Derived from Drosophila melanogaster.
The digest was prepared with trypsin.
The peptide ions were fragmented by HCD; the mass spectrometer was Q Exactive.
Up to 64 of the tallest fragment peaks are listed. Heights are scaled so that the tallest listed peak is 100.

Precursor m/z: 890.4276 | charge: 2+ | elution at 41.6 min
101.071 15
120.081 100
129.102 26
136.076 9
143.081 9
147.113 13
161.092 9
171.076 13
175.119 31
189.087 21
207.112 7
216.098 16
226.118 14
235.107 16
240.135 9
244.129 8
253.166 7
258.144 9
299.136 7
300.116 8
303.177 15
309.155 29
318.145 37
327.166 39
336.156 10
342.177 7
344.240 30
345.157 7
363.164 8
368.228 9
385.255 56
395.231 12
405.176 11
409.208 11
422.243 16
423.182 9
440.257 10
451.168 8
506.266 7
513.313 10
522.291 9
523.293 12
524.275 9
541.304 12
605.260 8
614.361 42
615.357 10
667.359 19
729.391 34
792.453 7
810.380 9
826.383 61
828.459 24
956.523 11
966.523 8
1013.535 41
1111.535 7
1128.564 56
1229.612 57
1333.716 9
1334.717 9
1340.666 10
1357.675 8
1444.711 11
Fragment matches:
ion	m/z
y1 +R	175.119
y3 +PI	385.255
y4 +Q	513.313
y5 +T	614.361
y6 +D	729.391
y7 +V	828.459
y8 +Q	956.523
y9 +G	1013.535
y10 +N(deam)	1128.564
y11 +T	1229.612
y12 +Q	1357.675
y13 +S	1444.711
b2 +ST	189.087
b3 +F	336.156
b4 +S	423.182
y3-NH3	368.228
y10-NH3	1111.535
b2-H2O	171.076
b3-H2O	318.145
b4-H2O	405.176
a2	161.092
internal-FS-CO	207.112
internal-SQ	216.098
internal-QP	226.118
internal-FS	235.107
internal-TQP-H2O	309.155
internal-TQP	327.166
internal-FSQ-H2O	345.157
internal-FSQ	363.164
Imm-Q	101.071
Imm-F	120.081
Interpretation: STFSQTN(deam)GQVDTQPIR
ID confidence: 0.99
Mods: deamidation on N7; Chemical formula: C74H118N22O29; Calculated monoisotopic mass: 1778.8435 Da; Share of listed intensity explained: 65%; Bonds covered: 13 of 15; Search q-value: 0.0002; Species: Drosophila melanogaster; Neutral mass: 1778.841 Da